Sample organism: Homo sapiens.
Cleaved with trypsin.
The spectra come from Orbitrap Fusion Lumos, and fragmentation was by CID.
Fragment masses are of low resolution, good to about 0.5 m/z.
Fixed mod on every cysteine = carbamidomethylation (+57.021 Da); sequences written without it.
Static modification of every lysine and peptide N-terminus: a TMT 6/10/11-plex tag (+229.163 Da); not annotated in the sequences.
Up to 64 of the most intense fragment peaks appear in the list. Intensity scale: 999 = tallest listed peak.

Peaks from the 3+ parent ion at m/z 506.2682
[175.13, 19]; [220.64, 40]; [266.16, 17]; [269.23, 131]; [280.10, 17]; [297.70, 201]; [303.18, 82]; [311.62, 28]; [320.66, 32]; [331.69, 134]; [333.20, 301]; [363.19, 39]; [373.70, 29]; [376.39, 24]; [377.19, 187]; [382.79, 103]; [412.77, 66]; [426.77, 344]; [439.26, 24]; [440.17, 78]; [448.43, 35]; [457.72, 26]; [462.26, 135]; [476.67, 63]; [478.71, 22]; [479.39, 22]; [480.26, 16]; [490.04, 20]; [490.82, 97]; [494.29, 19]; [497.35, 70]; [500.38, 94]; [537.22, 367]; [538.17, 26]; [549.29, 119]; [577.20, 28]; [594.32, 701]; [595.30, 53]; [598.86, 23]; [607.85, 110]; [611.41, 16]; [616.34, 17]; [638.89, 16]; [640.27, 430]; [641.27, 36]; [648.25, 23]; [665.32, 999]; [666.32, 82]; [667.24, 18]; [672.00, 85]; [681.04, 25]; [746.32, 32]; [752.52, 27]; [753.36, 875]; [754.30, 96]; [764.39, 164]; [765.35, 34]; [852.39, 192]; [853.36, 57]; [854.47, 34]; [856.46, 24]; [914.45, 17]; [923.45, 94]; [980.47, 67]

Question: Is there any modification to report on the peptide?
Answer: None.

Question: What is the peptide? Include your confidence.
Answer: YSCLVAGPHQR
Certainty: almost certain, 99%

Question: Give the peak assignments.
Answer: y1 at 175.13, y3^2 at 220.64, y4^2 at 269.23, y5^2 at 297.70, y2 at 303.18, y6^2 at 333.20, b4^2 at 377.19, y7^2 at 382.79, b5^2 at 426.77, y8^2 at 439.26, y3 at 440.17, b2-H2O or b6^2 at 462.26, b7^2 at 490.82, p-H2O^3 at 500.38, y4 at 537.22, y4 M+1 at 538.17, y5 at 594.32, y5 M+1 at 595.30, b9-H2O^2 at 598.86, b9^2 at 607.85, b3 at 640.27, b3 M+1 at 641.27, y6-NH3 at 648.25, y6 at 665.32, y6 M+1 at 666.32, b10^2 at 672.00, b4 at 753.36, b4 M+1 at 754.30, y7 at 764.39, y7 M+1 at 765.35, b5 at 852.39, b5 M+1 at 853.36, b6 at 923.45, b7 at 980.47

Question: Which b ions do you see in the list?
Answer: b3, b4, b5, b6, b7, b9 and b10.

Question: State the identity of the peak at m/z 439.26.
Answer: m/z 439.26 = y8^2; the last 8 residues (LVAGPHQR), charge 2+.

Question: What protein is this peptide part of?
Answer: DNA-directed RNA polymerase I subunit RPA43 (POLR1F, Q3B726), residues 45 to 55.

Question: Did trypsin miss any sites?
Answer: It has none.